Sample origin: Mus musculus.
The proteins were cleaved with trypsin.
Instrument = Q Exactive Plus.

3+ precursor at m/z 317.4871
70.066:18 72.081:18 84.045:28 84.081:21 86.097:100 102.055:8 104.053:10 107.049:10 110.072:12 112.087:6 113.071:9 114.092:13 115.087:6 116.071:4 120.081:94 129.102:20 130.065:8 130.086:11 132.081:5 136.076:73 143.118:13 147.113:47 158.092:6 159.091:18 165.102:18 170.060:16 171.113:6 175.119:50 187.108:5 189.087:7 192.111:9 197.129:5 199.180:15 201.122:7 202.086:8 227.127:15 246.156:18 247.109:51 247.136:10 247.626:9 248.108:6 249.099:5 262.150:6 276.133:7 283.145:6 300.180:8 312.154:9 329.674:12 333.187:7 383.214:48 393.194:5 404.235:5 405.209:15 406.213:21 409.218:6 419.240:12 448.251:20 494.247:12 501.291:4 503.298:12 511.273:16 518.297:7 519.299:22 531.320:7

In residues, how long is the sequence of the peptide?
Length: 7 residues.

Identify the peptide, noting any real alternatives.
EYFQHAR
Confidence: very high
Not ruled out: nothing close

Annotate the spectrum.
immonium E-H2O at 84.045 | a1+ at 102.055 | immonium H at 110.072 | immonium R-NH3 at 112.087 | immonium F at 120.081 | immonium Y at 136.076 | y1-NH3+ at 158.092 | y1+ at 175.119 | y3++ at 192.111 | y2+ at 246.156 | y4-NH3++ at 247.626 | y5++ at 329.674 | y3+ at 383.214 | y4-NH3+ at 494.247 | y4+ at 511.273

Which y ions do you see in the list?
y1, y2, y3, y4 and y5.